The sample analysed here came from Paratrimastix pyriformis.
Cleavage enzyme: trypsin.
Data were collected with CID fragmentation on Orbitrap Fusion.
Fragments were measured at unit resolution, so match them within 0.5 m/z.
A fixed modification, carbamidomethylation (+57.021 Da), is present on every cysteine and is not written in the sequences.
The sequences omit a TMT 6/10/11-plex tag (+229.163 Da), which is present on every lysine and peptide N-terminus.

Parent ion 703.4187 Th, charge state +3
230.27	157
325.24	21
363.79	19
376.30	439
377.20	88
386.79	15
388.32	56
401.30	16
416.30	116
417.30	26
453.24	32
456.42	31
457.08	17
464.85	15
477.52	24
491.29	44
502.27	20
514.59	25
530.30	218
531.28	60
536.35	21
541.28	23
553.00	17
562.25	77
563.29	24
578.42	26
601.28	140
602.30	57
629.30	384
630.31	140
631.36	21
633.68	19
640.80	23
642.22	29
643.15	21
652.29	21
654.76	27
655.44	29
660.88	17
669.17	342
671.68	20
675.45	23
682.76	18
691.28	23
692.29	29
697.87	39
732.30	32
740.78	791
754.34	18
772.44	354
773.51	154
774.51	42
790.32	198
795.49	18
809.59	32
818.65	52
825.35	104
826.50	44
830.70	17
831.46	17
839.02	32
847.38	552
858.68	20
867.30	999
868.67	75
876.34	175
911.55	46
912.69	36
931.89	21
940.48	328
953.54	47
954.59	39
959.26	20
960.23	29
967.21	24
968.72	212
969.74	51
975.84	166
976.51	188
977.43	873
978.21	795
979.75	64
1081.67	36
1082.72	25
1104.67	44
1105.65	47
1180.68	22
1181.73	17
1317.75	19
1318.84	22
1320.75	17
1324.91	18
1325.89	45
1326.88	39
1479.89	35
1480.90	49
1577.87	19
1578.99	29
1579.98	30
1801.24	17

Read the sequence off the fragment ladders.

The neutral mass calculated from the precursor m/z 703.4187 and charge 3+ is 2107.234 Da.

y ladder (C-terminus first), start = water + proton (19.018):
y1 376.30: +357.28 = K(+229.16)
y2 491.29: +114.99 = D
y3 562.25: +70.96 = A
y4 675.45: +113.20 = L/I
y5 772.44: +96.99 = P
y? 1479.89: +707.45 = a gap, left open
y? 1578.99: +99.10 = V
MH+ exceeds the last y ion by 529.25, corresponding to possibly H + Y, or N + W, after taking off the terminal +229.16

b series read N-terminus first; origin at a proton (1.007):
b1 416.30: +415.29 = W with the terminal +229.16
b2 530.30: +114.00 = N
b3 629.30: +99.00 = V
b5 825.35: +196.05 = possibly P + V
b6 953.54: +128.19 = Q
b7 1081.67: +128.13 = Q
b8 1180.68: +99.01 = V

Given the precursor mass, the b ion at 1180.68 and the y ion at 772.44 break bonds that are 156.13 apart: R

Combined: WNV(196.05 Da)QQVRPLADK. These steps give only the mass of each gap. I and L are not distinguished.

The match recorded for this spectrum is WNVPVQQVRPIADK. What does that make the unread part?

Gap 196.05 -> PV (196.121)
Its calculated mass is 2107.231 Da, and the precursor gives 2107.234.

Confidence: 99%
Assigned peaks:
- y1, 376.30
- y2, 491.29
- y3, 562.25
- y4, 675.45
- y5, 772.44
- y7++, 514.59
- y8++, 578.42
- y11, 1479.89
- y11++, 740.78
- y12, 1578.99
- y12++, 790.32
- y13++, 847.38
- b1, 416.30
- b2, 530.30
- b3, 629.30
- b5, 825.35
- b6, 953.54
- b7, 1081.67
- b7++, 541.28
- b8, 1180.68
- b9++, 669.17
- b12++, 809.59
- b13++, 867.30
- y6-NH3, 911.55
- a1, 388.32
- a2, 502.27
- a3, 601.28
- y1 13C, 377.20
- b1 13C, 417.30
- b2 13C, 531.28
- y3 13C, 563.29
- b3 13C, 630.31
- y5 13C, 773.51
- b5 13C, 826.50
- b7 13C, 1082.72
- b8 13C, 1181.73
- y12 13C, 1579.98